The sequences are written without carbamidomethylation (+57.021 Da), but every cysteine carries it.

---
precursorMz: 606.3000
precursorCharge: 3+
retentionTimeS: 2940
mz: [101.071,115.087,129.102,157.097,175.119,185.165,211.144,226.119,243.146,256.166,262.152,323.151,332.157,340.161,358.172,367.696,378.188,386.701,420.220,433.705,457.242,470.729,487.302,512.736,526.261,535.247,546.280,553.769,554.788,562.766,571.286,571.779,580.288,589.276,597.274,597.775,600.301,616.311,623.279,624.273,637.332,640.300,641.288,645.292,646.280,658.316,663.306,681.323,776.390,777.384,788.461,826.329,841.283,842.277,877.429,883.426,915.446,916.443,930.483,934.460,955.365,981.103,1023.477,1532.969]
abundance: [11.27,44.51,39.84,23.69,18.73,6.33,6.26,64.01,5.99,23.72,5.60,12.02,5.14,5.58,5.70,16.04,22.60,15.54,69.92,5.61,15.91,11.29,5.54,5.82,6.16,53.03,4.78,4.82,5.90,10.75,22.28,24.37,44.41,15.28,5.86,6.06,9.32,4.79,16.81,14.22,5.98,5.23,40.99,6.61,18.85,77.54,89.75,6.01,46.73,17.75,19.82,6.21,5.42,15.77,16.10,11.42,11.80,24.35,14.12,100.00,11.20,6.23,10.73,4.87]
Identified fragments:
imm Q: 101.071
y1: 175.119
b2-NH3: 226.119
b2: 243.146
y2: 262.152
y6-H2O++: 323.151
y6++: 332.157
b3-H2O: 340.161
b3: 358.172
b7++: 378.188
y4: 420.220
b8-NH3++: 433.705
b4: 457.242
b9++: 470.729
b10-NH3++: 512.736
b5-H2O: 526.261
y5: 535.247
y11-H2O++: 571.286
y11-NH3++: 571.779
y11++: 580.288
b6-H2O: 640.300
b6-NH3: 641.288
y6-H2O: 645.292
y6-NH3: 646.280
b6: 658.316
y6: 663.306
y7: 776.390
b8: 883.426
y9-H2O: 916.443
y9: 934.460
b10-H2O: 1023.477
Match: KNDVSNPQGTLQDGTSR [almost certain, 99%]
Modified residues: none
Chemical formula: C72H121N25O30
Order not shown by the fragments: K1-N2, S5-N6, G14-T15

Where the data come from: The sample was taken from Homo sapiens. The sample: method: Q Exactive, LC-MS/MS. Method used for fragmentation: HCD.